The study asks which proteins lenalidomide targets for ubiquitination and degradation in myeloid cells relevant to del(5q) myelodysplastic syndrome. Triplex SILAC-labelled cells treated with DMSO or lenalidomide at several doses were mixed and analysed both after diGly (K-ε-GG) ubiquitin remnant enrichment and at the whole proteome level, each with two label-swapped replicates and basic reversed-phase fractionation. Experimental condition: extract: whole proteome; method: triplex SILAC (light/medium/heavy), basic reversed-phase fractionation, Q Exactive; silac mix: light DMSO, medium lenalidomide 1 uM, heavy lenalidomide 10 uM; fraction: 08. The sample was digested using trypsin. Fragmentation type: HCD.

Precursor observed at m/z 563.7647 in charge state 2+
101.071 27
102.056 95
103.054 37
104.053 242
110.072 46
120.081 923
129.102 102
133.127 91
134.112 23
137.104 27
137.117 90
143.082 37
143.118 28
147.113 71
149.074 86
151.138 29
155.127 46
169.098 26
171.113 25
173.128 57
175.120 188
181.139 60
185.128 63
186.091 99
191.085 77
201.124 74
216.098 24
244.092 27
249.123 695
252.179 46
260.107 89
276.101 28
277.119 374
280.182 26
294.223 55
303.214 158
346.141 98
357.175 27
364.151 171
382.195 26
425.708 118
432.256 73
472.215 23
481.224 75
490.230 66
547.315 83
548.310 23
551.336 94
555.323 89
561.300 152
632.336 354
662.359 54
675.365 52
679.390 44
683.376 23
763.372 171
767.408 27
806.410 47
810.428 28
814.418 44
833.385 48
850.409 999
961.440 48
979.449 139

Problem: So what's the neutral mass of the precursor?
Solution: The m/z less the proton mass (1.00728), all multiplied by 2, is 1125.515 Da.

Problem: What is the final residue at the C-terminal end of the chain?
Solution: R, arginine.

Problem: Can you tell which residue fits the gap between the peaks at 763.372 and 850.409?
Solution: The gap comes to 87.037. The residue that fits is serine (S), residue mass 87.032.

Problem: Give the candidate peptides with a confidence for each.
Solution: FESMAEEKR
Match confidence: near certain, 99%

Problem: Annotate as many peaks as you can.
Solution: 102.056 immonium E; 104.053 immonium M; 120.081 immonium F; 175.120 y1; 249.123 a2; 277.119 b2; 303.214 y2; 346.141 b3-H2O; 364.151 b3; 382.195 y6++; 425.708 y7++; 432.256 y3; 481.224 y8-H2O++; 490.230 y8++; 561.300 y4; 632.336 y5; 763.372 y6; 833.385 y7-NH3; 850.409 y7; 961.440 y8-H2O; 979.449 y8

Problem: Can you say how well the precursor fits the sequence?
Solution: Theoretical m/z = 563.7635, thus error = +2.1 ppm.

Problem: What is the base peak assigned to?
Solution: The signal at m/z 850.409 is annotated y7: the last 7 residues (SMAEEKR), charge 1+.

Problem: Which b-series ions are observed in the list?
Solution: b2 and b3.

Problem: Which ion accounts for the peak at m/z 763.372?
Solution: That's y6 at m/z 763.372, in other words the last 6 residues (MAEEKR), charge 1+.